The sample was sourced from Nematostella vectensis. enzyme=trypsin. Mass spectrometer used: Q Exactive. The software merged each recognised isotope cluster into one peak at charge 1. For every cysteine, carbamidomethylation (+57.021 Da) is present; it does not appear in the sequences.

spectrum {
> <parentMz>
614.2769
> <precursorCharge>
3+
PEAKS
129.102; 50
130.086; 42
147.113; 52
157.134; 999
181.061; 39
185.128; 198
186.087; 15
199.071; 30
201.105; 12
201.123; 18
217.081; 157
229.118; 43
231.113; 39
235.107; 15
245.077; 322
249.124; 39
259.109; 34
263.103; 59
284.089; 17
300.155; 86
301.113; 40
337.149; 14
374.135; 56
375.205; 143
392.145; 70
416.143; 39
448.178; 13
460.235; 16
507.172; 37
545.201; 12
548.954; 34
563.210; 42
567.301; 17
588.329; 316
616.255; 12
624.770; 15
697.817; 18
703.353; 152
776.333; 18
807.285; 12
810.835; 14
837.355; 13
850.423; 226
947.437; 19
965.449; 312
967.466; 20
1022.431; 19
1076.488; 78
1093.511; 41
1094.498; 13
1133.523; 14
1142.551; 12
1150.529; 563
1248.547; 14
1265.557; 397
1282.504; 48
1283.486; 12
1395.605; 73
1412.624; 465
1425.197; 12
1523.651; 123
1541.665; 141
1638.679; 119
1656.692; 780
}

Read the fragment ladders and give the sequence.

The 3+ precursor at m/z 614.2769 corresponds to a neutral mass of 1839.809 Da.

Start at 19.018 (water plus a proton) and follow the y series from the C-terminus:
y1 147.113: +128.095 = K
y3 375.205: +228.092 = perhaps D + L/I, or E + V, or M + P, or N + N (order unknown)
y5 588.329: +213.124 = perhaps G + R, or N + V (order unknown)
y6 703.353: +115.024 = D
y7 850.423: +147.070 = F
y8 965.449: +115.026 = D
y9 1093.511: +128.062 = Q
y10 1150.529: +57.018 = G
y11 1265.557: +115.028 = D
y12 1412.624: +147.067 = F
y13 1541.665: +129.041 = E
y14 1656.692: +115.027 = D
Mass difference, last y ion to MH+: 184.12 = perhaps A + L/I (order unknown)

b ions, from the N-terminus, starting at a proton (1.007):
b2 185.128: +184.121 = perhaps A + L/I (order unknown)
b3 300.155: +115.027 = D

Partial sequence: {184.121}DEFDGQDFD{213.124}{228.092}K.

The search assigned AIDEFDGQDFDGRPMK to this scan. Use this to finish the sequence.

184.121 Da is AI, whose residues add up to 184.121.
213.124 Da is GR, whose residues add up to 213.123.
228.092 Da is PM, whose residues add up to 228.093.
Total: 1839.810 Da calculated, 1839.809 Da from the precursor.

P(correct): 99%
Peak annotations:
129.10  y(1)-H2O
130.09  y(1)-NH3
147.11  y(1)
157.13  a(2)
185.13  b(2)
186.09  int GQ
201.12  int ID-CO
217.08  int DE-CO
229.12  int ID
235.11  int FD-CO
245.08  int DE
263.10  int FD
300.16  b(3)
301.11  int DGQ
374.14  int DEF-H2O
375.21  y(3)
392.15  int DEF
416.14  int DGQD
448.18  int FDGQ
507.17  int DEFD
588.33  y(5)
624.77  y(11)-NH3++
697.82  y(12)-H2O++
703.35  y(6)
850.42  y(7)
947.44  y(8)-H2O
965.45  y(8)
1076.49  y(9)-NH3
1093.51  y(9)
1150.53  y(10)
1265.56  y(11)
1395.61  y(12)-NH3
1412.62  y(12)
1523.65  y(13)-H2O
1541.67  y(13)
1638.68  y(14)-H2O
1656.69  y(14)